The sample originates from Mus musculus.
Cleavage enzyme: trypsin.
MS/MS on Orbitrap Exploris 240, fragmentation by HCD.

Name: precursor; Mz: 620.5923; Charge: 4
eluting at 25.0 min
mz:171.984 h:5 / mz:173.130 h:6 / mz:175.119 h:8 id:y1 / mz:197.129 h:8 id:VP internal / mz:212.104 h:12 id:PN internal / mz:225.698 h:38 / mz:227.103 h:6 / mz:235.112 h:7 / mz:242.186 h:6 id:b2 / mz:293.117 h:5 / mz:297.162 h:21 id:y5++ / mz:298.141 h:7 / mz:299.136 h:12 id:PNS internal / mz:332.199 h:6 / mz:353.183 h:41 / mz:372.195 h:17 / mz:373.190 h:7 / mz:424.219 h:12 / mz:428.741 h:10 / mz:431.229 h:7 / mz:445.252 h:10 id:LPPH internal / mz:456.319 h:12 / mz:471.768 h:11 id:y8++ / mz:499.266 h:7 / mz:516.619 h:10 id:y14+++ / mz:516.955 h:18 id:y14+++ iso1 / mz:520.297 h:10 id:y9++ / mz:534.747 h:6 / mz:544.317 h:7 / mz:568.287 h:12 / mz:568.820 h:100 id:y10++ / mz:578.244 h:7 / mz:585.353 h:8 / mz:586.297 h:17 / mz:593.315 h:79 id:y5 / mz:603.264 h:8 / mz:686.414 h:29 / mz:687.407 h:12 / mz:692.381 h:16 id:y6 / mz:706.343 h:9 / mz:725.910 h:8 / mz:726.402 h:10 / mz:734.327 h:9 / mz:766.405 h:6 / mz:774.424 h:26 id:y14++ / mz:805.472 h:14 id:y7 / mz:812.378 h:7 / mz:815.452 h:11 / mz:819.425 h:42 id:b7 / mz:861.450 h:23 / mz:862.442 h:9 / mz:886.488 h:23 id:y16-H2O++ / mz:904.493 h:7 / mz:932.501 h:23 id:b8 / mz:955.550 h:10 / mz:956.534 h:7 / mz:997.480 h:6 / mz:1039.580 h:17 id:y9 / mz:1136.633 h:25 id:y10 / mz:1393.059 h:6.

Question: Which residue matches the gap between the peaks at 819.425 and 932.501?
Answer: Spacing 113.076 -> leucine or isoleucine (L/I), residue mass 113.084.

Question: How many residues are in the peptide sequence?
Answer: Its length is 22 residues.

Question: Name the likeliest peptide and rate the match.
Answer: IKLDGYELPNSLPPHLVPPSHR
Certainty: very strong, 99%
Not ruled out: nothing close

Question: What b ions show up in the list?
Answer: b2, b7 and b8.